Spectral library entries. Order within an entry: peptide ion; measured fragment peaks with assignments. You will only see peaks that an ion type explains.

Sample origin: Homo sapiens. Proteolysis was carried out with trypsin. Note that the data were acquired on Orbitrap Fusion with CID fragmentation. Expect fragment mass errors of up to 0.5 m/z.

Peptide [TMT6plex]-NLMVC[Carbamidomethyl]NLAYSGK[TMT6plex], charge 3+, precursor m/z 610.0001
376.39 (9) = y1
377.27 (1) = y1 13C
433.19 (59) = y2
481.18 (8) = b6 2+
502.26 (3) = y3-H2O
520.30 (27) = y3
521.23 (4) = y3 13C
537.80 (57) = b7 2+
573.54 (85) = b8 2+
604.03 (16) = parent-H2O 3+
654.94 (54) = b9 2+
683.34 (34) = y4
684.24 (9) = y4 13C
687.27 (5) = b4
689.72 (8) = b10-H2O 2+ or b10-NH3 2+
698.48 (100) = b10 2+
737.40 (2) = y5-NH3
754.48 (11) = y5
755.67 (2) = y5 13C
1145.54 (5) = b8
1146.57 (4) = b8 13C
Estimated confidence: 0.99

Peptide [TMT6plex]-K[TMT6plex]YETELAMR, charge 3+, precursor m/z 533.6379
175.14 (9) = y1
289.12 (4) = y2-NH3
294.29 (6) = b1 2+
375.93 (5) = b2 2+
440.41 (25) = b3 2+
490.59 (27) = b4 2+ or y4
527.73 (12) = parent-H2O 3+
555.42 (51) = b5 2+
612.02 (52) = b6 2+
619.29 (3) = y5
647.54 (100) = b7 2+
712.97 (34) = b8 2+
849.43 (2) = y7
1012.44 (5) = y8
1013.46 (2) = y8 13C
Estimated confidence: 0.99